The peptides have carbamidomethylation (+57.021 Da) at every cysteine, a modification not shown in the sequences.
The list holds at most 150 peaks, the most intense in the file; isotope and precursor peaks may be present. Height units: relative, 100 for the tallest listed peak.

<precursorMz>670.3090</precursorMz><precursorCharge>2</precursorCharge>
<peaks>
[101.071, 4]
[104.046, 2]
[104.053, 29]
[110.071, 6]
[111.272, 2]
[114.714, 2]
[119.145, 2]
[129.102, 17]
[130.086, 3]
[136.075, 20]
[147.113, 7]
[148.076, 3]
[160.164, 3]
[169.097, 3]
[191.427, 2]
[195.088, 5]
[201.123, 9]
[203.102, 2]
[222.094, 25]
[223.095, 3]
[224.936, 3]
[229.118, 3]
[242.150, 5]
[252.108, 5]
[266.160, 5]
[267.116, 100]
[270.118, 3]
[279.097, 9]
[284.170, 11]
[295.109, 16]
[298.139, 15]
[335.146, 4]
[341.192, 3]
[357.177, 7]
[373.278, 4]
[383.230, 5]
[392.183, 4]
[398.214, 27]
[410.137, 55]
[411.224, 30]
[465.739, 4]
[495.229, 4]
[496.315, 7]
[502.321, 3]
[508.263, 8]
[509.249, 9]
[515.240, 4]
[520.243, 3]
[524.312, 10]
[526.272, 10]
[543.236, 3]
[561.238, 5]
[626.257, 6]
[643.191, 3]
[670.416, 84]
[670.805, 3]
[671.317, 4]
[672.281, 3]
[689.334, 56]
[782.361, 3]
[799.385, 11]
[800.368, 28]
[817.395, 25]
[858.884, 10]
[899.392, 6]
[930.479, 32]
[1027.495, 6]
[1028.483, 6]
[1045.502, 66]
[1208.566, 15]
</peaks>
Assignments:
267.116 → a2
1045.502 → y9
689.334 → y6
410.137 → b3
930.479 → y8
104.053 → immonium M
800.368 → y7-NH3
398.214 → y4
817.395 → y7
136.075 → immonium Y
129.102 → y1-H2O
295.109 → b2
1208.566 → y10
284.170 → y2
526.272 → y5
279.097 → internal YD
509.249 → y5-NH3
201.123 → internal DL-CO
357.177 → internal DLQ
147.113 → y1
1027.495 → y9-H2O
1028.483 → y9-NH3
110.071 → immonium H
252.108 → internal GGH
195.088 → internal GH
266.160 → y2-H2O
242.150 → internal LQ
392.183 → internal YDL
465.739 → y8 2+
101.071 → immonium Q
229.118 → internal DL
341.192 → y3
130.086 → y1-NH3
Plausible peptides:
1) MYDLQYQGGHK (confidence 99%)
Modifications: none
Error: +0.6 ppm
Explained intensity: 67%
Backbone bonds with an ion: 10 of 10
Observed mass: 1338.603 Da
Order taken from the database: none

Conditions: The protein sample was treated with trypsin for digestion. The measurements were made on Orbitrap Fusion Lumos.